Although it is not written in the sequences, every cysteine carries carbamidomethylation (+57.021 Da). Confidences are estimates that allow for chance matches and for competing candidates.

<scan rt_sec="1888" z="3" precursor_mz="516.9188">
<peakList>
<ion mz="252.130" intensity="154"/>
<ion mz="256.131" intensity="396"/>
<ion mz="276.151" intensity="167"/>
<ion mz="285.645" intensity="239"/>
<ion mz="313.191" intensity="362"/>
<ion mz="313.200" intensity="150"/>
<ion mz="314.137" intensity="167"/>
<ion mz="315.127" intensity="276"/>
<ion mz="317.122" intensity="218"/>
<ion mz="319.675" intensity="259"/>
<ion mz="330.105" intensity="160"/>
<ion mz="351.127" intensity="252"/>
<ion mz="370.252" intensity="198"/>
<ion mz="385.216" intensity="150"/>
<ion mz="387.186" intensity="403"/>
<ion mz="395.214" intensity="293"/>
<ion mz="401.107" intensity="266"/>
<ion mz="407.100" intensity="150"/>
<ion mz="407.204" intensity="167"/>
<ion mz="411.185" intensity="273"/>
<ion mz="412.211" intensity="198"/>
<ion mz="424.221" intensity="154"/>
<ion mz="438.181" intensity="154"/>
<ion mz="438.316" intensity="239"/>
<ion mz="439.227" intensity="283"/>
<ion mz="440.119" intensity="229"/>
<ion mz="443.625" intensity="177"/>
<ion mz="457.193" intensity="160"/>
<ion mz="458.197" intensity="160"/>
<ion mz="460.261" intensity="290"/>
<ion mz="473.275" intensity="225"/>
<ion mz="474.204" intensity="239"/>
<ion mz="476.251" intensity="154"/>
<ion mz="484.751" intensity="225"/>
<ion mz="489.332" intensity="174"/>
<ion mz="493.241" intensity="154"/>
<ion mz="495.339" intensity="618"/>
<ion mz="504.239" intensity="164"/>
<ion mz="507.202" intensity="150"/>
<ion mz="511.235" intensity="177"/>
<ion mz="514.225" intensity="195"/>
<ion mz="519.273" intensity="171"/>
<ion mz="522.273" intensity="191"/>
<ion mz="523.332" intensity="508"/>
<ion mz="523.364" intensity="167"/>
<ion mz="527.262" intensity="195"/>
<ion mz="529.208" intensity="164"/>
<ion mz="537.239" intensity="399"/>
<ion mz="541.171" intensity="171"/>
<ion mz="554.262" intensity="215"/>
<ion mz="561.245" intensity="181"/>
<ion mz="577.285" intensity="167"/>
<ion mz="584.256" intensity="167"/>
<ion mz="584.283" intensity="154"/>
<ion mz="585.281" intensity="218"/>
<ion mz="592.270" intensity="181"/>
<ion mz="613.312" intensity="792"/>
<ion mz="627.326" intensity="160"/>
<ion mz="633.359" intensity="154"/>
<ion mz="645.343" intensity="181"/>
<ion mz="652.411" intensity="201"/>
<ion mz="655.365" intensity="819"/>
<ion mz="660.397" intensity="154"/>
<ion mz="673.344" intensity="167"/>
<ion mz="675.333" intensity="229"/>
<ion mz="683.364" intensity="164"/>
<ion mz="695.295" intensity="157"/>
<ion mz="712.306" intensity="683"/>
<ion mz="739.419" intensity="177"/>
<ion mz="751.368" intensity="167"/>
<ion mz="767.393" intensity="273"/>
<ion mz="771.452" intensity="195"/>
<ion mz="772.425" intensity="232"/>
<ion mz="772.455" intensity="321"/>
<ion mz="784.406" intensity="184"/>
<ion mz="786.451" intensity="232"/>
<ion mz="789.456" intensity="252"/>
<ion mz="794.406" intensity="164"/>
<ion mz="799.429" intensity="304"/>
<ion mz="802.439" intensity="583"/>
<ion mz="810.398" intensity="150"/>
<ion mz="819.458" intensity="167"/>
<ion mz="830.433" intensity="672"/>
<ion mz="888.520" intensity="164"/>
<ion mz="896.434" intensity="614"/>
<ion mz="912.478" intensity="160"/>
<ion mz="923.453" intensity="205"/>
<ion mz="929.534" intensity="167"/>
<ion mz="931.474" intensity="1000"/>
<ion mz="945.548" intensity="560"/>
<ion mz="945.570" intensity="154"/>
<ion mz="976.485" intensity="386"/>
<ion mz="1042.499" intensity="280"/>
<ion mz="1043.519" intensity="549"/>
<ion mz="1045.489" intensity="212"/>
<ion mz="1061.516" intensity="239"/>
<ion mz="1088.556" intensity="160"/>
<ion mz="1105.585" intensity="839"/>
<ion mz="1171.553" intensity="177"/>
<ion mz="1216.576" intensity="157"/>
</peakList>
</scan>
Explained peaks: 276.151 is y2, 633.359 is y5, 789.456 is y6, 888.520 is y7, 945.548 is y8, 473.275 is y8^2, 1105.585 is y9, 412.211 is y10^3, 315.127 is b3, 519.273 is y4-NH3, 771.452 is y6-H2O, 772.425 is y6-NH3, 1088.556 is y9-NH3, 673.344 is y11-NH3^2, 511.235 is parent-NH3^3
Rank 1: GEQECGVRPLFEK (0.90)
PTMs: only the fixed ones
Theoretical neutral mass: 1547.7402 Da
Matched intensity: 15%
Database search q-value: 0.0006
Observed mass: 1547.735 Da
Stretches of unproven order: G1-Q3, P9-F11, E12-K13

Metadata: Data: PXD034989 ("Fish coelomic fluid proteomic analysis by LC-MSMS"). The proteins were cleaved with trypsin. The instrument was timsTOF Pro.